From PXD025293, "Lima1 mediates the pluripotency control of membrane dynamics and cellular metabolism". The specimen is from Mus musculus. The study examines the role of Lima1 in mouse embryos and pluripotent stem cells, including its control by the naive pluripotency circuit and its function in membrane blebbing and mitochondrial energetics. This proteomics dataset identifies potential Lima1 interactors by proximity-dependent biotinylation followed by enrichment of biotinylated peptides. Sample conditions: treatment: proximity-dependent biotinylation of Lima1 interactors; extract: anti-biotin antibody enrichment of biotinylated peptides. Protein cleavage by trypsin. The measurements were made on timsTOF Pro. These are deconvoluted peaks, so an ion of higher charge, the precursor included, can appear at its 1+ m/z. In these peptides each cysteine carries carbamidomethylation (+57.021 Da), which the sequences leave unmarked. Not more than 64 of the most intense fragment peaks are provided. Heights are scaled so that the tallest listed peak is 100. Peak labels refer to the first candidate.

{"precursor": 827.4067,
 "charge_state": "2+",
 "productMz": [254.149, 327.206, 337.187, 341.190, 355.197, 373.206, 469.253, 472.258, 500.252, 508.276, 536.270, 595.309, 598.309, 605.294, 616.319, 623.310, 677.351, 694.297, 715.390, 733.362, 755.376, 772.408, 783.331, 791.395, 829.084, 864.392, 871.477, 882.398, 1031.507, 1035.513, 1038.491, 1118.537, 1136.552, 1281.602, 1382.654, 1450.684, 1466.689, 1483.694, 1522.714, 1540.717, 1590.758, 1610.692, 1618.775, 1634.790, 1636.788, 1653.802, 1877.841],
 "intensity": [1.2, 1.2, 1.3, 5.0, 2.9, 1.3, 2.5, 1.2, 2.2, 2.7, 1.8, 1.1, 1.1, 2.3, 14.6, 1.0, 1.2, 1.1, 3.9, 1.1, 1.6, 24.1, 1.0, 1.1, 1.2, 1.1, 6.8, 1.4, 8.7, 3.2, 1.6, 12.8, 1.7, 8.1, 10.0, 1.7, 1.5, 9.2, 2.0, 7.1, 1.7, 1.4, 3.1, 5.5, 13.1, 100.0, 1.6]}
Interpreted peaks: y3 +HGK at 341.19, y4 +Q at 469.25, y5 +F at 616.32, y6 +V at 715.39, y7 +G at 772.41, y8 +V at 871.48, y9 +C at 1031.51, y10 +S at 1118.54, y11 +Y at 1281.60, y12 +T at 1382.65, y13 +T at 1483.69, y14 +G at 1540.72, b4 at 373.21, b5 +Y at 536.27, b6 +S at 623.31, b7 +C at 783.33, b8 +V at 882.40, b10 +GV at 1038.49, b13 +FQH at 1450.68, y7-NH3 at 755.38, y14-H2O at 1522.71, b3-H2O at 254.15, b4-H2O at 355.20, b6-H2O at 605.29, b8-H2O at 864.39, a5 at 508.28, a6 at 595.31, precursor at 1653.80
Sequences that fit: {"LGTTYSCVGVFQHGK": "99%"}
PTMs: only the fixed ones | Elemental formula: C73H112N20O22S | Calculated mass: 1652.7981 Da | Mass error: +0.5 ppm | Cleavages seen: 13 of 14